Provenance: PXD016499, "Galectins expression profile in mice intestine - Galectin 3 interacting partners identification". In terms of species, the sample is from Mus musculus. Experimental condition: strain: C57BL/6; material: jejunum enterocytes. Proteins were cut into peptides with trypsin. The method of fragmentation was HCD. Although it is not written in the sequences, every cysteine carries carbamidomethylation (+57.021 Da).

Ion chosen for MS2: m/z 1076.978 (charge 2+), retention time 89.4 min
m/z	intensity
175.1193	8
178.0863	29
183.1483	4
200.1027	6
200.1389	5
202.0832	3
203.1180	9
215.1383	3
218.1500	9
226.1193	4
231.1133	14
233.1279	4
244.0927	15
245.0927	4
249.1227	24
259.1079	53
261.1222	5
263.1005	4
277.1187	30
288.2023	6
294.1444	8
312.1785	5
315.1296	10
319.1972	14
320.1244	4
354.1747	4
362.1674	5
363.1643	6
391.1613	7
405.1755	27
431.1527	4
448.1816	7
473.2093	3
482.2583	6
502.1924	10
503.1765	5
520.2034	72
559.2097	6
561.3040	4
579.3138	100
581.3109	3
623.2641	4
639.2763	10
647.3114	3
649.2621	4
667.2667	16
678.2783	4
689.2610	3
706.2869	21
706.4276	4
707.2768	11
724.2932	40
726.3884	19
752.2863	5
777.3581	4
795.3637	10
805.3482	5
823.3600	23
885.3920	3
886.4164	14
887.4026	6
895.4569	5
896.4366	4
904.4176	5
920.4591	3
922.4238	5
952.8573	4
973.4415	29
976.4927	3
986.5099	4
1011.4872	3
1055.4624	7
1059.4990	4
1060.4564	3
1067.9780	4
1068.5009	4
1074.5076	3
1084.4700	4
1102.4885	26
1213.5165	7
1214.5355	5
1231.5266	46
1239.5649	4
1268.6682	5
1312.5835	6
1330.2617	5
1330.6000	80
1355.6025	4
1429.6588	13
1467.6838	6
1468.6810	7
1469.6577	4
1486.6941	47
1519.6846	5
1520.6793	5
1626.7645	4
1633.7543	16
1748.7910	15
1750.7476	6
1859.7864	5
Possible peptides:
1. (+42.01)-YAQDFGVVEESCFPYTAK [0.55]
2. another sequence or form [0.45]
Measured neutral mass: 2151.941 Da
Peak identities: 178.09 is a1, 200.10 is internal AQ, 200.14 is y2-H2O, 218.15 is y2, 233.13 is internal PY-CO, 244.09 is internal QD, 249.12 is a2, 259.11 is b2-H2O, 261.12 is internal PY, 263.10 is internal DF, 277.12 is b2, 315.13 is internal AQD, 319.20 is y3, 320.12 is internal DFG, 391.16 is internal QDF, 405.18 is b3, 448.18 is internal QDFG, 482.26 is y4, 502.19 is b4-H2O, 503.18 is b4-NH3, 520.20 is b4, 561.30 is y5-H2O, 579.31 is y5, 639.28 is a5, 649.26 is b5-H2O, 667.27 is b5, 706.29 is b6-H2O, 707.28 is b6-NH3, 724.29 is b6, 726.39 is y6, 795.36 is a7, 805.35 is b7-H2O, 823.36 is b7, 886.42 is y7, 904.42 is b8-H2O, 922.42 is b8, 973.44 is y8, 1067.98 is precursor-H2O²⁺, 1084.47 is y9-H2O, 1102.49 is y9, 1213.52 is y10-H2O, 1231.53 is y10, 1312.58 is y11-H2O, 1330.60 is y11, 1429.66 is y12, 1468.68 is y13-H2O, 1469.66 is y13-NH3, 1486.69 is y13, 1633.75 is y14, 1748.79 is y15, 1859.79 is y16-NH3